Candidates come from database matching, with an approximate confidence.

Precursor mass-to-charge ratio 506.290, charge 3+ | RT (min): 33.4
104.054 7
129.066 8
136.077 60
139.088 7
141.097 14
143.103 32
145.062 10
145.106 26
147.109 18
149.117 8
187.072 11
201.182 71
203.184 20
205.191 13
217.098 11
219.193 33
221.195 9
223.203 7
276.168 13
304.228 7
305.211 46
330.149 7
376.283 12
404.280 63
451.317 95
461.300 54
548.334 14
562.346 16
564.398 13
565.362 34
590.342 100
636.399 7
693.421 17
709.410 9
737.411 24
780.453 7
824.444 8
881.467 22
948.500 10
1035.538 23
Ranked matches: {"[iTRAQ8plex]-VGEFSGANK[iTRAQ8plex]": "very high, 99%"}
Intensity explained: 57% | Organism: Homo sapiens | Observed mass: 1515.848 Da | Stretches of unproven order: none
Explained peaks:
  129.066 internal GA
  145.062 internal SG
  187.072 internal GE
  305.211 intact tag
  376.283 a1
  404.280 b1
  451.317 y1
  461.300 b2
  548.334 y2-17
  562.346 a3
  565.362 y2
  590.342 b3
  636.399 y3
  693.421 y4
  737.411 b4
  780.453 y5
  824.444 b5
  881.467 b6

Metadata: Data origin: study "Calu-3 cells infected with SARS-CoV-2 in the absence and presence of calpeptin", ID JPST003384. The origin of the sample is Homo sapiens. For digestion, trypsin was used. Data acquired on TripleTOF 5600.